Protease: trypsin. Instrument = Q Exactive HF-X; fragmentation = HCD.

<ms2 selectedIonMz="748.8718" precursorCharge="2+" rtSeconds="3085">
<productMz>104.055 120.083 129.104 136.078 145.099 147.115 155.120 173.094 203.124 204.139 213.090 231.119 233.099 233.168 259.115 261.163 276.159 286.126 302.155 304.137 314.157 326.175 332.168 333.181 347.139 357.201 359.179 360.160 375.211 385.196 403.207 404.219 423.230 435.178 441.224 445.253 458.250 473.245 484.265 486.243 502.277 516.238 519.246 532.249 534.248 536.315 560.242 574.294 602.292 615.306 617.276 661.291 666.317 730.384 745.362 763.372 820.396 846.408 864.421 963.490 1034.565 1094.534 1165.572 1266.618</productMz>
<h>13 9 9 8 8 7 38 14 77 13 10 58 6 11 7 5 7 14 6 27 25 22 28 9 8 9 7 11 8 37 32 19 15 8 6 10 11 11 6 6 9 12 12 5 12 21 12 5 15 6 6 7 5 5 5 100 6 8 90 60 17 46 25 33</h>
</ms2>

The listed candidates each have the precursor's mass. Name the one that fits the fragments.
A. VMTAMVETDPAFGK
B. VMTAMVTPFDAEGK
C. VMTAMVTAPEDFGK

Answer B: VMTAMVTPFDAEGK.

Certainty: 99%
Explained peaks:
104.055  immonium M
120.083  immonium F
129.104  y1-18
145.099  internal TA-28
147.115  y1
173.094  internal TA
203.124  a2
204.139  y2
231.119  b2
233.099  internal MT
286.126  internal MTA-18
302.155  internal AMV
304.137  internal MTA
314.157  b3-18
332.168  b3
333.181  y3
360.160  internal PFD
375.211  a4
385.196  b4-18
403.207  b4
404.219  y4
435.178  internal MTAM
445.253  internal VTPF
473.245  y9-18^2
516.238  b5-18
519.246  y5
534.248  b5
560.242  internal PFDAE
615.306  b6-18
666.317  y6
745.362  y7-18
763.372  y7
846.408  y8-18
864.421  y8
963.490  y9
1094.534  y10
1165.572  y11
1266.618  y12